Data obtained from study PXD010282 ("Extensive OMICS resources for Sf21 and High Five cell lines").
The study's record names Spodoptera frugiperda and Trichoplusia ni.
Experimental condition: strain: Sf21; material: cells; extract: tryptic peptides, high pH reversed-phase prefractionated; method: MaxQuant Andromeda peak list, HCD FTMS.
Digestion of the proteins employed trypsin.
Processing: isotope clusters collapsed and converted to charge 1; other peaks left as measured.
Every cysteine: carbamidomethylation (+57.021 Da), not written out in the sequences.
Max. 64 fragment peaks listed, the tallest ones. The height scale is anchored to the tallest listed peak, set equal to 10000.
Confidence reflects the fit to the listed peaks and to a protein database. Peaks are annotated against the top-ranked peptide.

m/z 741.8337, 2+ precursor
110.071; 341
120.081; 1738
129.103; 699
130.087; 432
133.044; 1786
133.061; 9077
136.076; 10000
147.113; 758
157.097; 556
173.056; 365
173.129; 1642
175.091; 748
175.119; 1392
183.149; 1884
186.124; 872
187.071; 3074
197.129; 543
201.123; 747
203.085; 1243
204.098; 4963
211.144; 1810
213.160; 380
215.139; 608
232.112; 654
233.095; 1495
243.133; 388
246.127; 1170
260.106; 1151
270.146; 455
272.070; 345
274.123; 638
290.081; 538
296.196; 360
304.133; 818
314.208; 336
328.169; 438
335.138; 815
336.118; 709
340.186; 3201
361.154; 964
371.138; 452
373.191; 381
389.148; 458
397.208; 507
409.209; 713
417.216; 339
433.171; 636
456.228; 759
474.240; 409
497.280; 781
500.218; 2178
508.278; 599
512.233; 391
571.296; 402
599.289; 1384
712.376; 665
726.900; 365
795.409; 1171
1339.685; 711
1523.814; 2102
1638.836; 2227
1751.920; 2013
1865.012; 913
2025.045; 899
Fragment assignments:
- 133.044: immonium C(cam)
- 133.061: y1
- 136.076: immonium Y
- 173.056: b2
- 187.071: y2-NH3
- 204.098: y2
- 296.196: VLT-H2O internal
- 304.133: TMA internal
- 314.208: VLT internal
- 335.138: y3
- 336.118: b3
- 340.186: PLE internal
- 371.138: ECV-H2O internal
- 373.191: CVL internal
- 389.148: ECV internal
- 417.216: LTMA internal
- 433.171: b4
- 474.240: CVLT internal
- 500.218: PLEC internal
- 599.289: PLECV internal
Putative peptide: GDYPLECVLTMAN, 0.99
Chemical formula: C63H99N15O22S2
Bonds covered: 6 of 12
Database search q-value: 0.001
Peptide ends: one end was not made by the enzyme
Order not shown by the fragments: G1-D2, L5-T10